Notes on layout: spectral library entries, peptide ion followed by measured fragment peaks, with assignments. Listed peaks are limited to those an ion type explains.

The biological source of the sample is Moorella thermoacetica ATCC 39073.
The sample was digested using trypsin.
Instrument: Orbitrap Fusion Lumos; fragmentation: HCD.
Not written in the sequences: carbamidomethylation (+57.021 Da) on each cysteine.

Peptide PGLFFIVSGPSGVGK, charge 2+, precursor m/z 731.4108
120.081	27	imm. F
129.102	20	y1-H2O
147.113	22	y1
155.082	81	b2
204.135	23	y2
240.172	14	a3
268.166	100	b3
360.227	19	y4
387.239	57	a4
408.231	14	internal LFF
415.235	41	b4
534.309	39	a5
544.310	27	y6
562.302	43	b5
601.336	53	y7
675.387	26	b6
688.364	93	y8
787.436	90	y9
900.520	68	y10
1047.586	65	y11
1194.660	49	y12
Match probability: 99%

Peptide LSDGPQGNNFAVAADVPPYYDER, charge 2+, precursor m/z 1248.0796
175.120	5	y1
287.135	3	y2-NH3
304.163	22	y2
769.343	4	b8
842.376	12	y6
921.415	6	y7-H2O
922.384	5	y7-NH3
939.421	100	y7
1013.447	6	b10-NH3
1038.486	26	y8
1153.518	9	y9
1224.569	11	y10
1295.594	26	y11
1394.677	12	y12
1465.678	18	y13
1612.742	5	y14
1726.792	6	y15
1897.880	5	y17
Match probability: 99%

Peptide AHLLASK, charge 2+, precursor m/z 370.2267
110.072	59	imm. H
129.103	100	y1-H2O
130.087	79	y1-NH3
147.113	79	y1
181.109	25	a2
209.104	83	b2
216.135	15	y2-H2O
234.145	32	y2
305.183	25	y3
322.189	34	b3
334.708	22	y6^2
418.267	16	y4
531.351	31	y5
Match probability: 99%

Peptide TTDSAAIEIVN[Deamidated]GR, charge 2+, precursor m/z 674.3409
158.092	10	y1-NH3
159.076	7	internal SA
175.106	11	a2
175.121	39	y1
185.092	19	b2-H2O
203.102	22	b2
232.140	100	y2
300.120	13	b3-H2O
318.130	11	b3
345.141	10	internal DSAA
347.168	42	y3
446.242	22	y4
458.191	10	b5-H2O
529.225	14	b6-H2O
547.238	12	b6
559.326	24	y5
688.366	68	y6
801.444	54	y7
872.482	67	y8
943.519	22	y9
1030.553	29	y10
1145.577	38	y11
Match probability: 99%

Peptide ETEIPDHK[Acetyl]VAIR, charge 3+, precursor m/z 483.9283
143.118	100	imm. K(ac)
175.119	29	y1
213.087	15	b2-H2O
288.203	16	y2
342.132	10	b3-H2O
342.214	20	y3-NH3
359.238	10	y3
383.241	36	y6^2
440.753	15	y7^2
458.308	18	y4
480.276	26	y8-H2O^2
489.281	96	y8^2
628.415	22	y5
765.473	15	y6
880.502	11	y7
977.562	10	y8
Match probability: 90%